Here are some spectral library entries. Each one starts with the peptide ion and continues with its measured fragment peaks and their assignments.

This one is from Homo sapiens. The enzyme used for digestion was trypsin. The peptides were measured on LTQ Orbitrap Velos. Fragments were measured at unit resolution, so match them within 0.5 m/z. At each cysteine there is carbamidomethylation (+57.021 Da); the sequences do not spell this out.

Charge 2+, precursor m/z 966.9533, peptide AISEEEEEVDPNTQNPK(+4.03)
[
328.08 ... 7
362.22 ... 3 [y3+]
410.14 ... 3
411.20 ... 3
427.17 ... 6
428.17 ... 7
523.24 ... 3
524.29 ... 3
540.26 ... 6
541.27 ... 11
591.28 ... 4 [y5+]
639.36 ... 3
640.33 ... 8
654.36 ... 2
659.25 ... 4 [b6+]
687.25 ... 3 [y6-H2O+]
701.28 ... 4
715.24 ... 3
716.40 ... 4
733.32 ... 2
739.38 ... 4
783.33 ... 5
784.38 ... 6 [y7-H2O+]
788.27 ... 8 [b7+]
800.34 ... 13
801.37 ... 14
802.37 ... 65 [y7+]
817.33 ... 9
838.37 ... 16
839.40 ... 5
874.83 ... 7 [y15++]
899.36 ... 10 [y8-H2O+]
903.38 ... 14
916.38 ... 18
917.39 ... 100 [y8+]
934.59 ... 54
935.43 ... 18
948.54 ... 29
949.45 ... 33
950.43 ... 36
998.32 ... 11 [b9-H2O+]
1015.57 ... 6
1016.38 ... 73 [y9+]
1017.34 ... 9 [y9+ 13C]
1018.31 ... 5
1113.36 ... 3 [b10-H2O+]
1131.34 ... 46 [b10+]
1132.35 ... 7 [b10+ 13C]
1133.37 ... 3
1134.38 ... 2
1144.52 ... 3
1145.45 ... 15 [y10+]
1198.39 ... 5
1199.41 ... 7
1200.41 ... 3
1274.47 ... 10 [y11+]
1403.51 ... 6 [y12+]
1443.45 ... 3 [b13+]
1553.58 ... 2 [b14-H2O+]
1571.50 ... 14 [b14+]
1572.58 ... 2 [b14+ 13C]
1679.78 ... 3
1680.59 ... 4
1685.51 ... 13 [b15+]
]
Estimated probability: 99%

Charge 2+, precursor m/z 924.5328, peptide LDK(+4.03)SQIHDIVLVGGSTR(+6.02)
[
426.17 ... 3 [y4+]
448.18 ... 3 [b4+]
466.16 ... 2 [y5-NH3+]
482.21 ... 2
483.18 ... 23 [y5+]
484.23 ... 2 [y5+ 13C]
487.23 ... 2
559.19 ... 2 [b5-NH3+]
576.24 ... 4 [b5+]
580.35 ... 2
581.24 ... 2
582.26 ... 13 [y6+]
583.24 ... 2 [y6+ 13C]
598.25 ... 2
636.45 ... 2
661.35 ... 4 [a6+]
662.33 ... 5
671.28 ... 3 [b6-H2O+]
689.32 ... 11 [b6+]
695.32 ... 26 [y7+]
696.28 ... 6 [y7+ 13C]
735.41 ... 6 [y14-H2O++]
737.38 ... 6
744.46 ... 17 [y14++]
794.39 ... 24 [y8+]
795.34 ... 7 [y8+ 13C]
801.52 ... 11 [y15-H2O++]
809.62 ... 15
810.53 ... 100 [y15++]
826.38 ... 14 [b7+]
827.42 ... 6 [b7+ 13C]
897.49 ... 8
902.69 ... 7
905.37 ... 20
906.39 ... 50
907.37 ... 50 [y9+]
908.39 ... 14 [y9+ 13C]
915.54 ... 13 [precursor-H2O++]
941.44 ... 8 [b8+]
1021.48 ... 2
1022.46 ... 31 [y10+]
1023.44 ... 10 [y10+ 13C]
1054.43 ... 10 [b9+]
1055.44 ... 4 [b9+ 13C]
1137.46 ... 2
1153.47 ... 11 [b10+]
1154.54 ... 5 [b10+ 13C]
1158.50 ... 3
1159.49 ... 61 [y11+]
1160.50 ... 26 [y11+ 13C]
1161.49 ... 3
1266.56 ... 8 [b11+]
1267.64 ... 6 [b11+ 13C]
1272.56 ... 17 [y12+]
1273.53 ... 9 [y12+ 13C]
1364.59 ... 2
1365.59 ... 18 [b12+]
1366.59 ... 15 [b12+ 13C]
1383.65 ... 2 [y13-NH3+]
1400.57 ... 6 [y13+]
1401.62 ... 4 [y13+ 13C]
1422.68 ... 2 [b13+]
1487.61 ... 7 [y14+]
1488.66 ... 3 [y14+ 13C]
]
Estimated probability: 99%

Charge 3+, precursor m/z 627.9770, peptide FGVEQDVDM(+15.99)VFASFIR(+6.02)
[
258.16 ... 6
288.18 ... 8
294.25 ... 7 [y2+]
328.21 ... 9
353.18 ... 6
359.19 ... 6
361.17 ... 6
364.57 ... 10
371.23 ... 10
373.57 ... 12
383.27 ... 7
432.23 ... 11
435.25 ... 11
441.27 ... 27 [y3+]
455.32 ... 13
458.28 ... 12
464.29 ... 17
517.52 ... 18
519.30 ... 52 [b9++]
524.34 ... 21
528.30 ... 60 [y4+]
554.53 ... 42 [y9++]
599.36 ... 99 [y5+]
600.43 ... 55
606.41 ... 42
609.16 ... 70
610.19 ... 100
615.65 ... 55
618.18 ... 49
619.00 ... 47
663.42 ... 19
677.88 ... 49 [b12++]
703.34 ... 19
717.42 ... 18
721.42 ... 21 [b13++]
725.45 ... 26 [y12++]
734.48 ... 21
746.44 ... 98 [y6+]
747.43 ... 19 [y6+ 13C]
775.47 ... 25 [b7+]
785.65 ... 22
797.58 ... 18
798.48 ... 20
810.55 ... 18
827.25 ... 25
828.13 ... 17
845.45 ... 18 [y7+]
851.51 ... 24 [b15++]
868.16 ... 13 [y15++]
890.40 ... 15 [b8+]
897.52 ... 9
924.47 ... 7
926.44 ... 8
939.46 ... 7
954.53 ... 15
955.58 ... 9
984.51 ... 7
994.57 ... 7
1037.34 ... 49 [b9+]
1038.40 ... 11 [b9+ 13C]
1039.40 ... 5
1065.44 ... 9
1136.44 ... 40 [b10+]
1137.45 ... 9 [b10+ 13C]
]
Estimated probability: 99%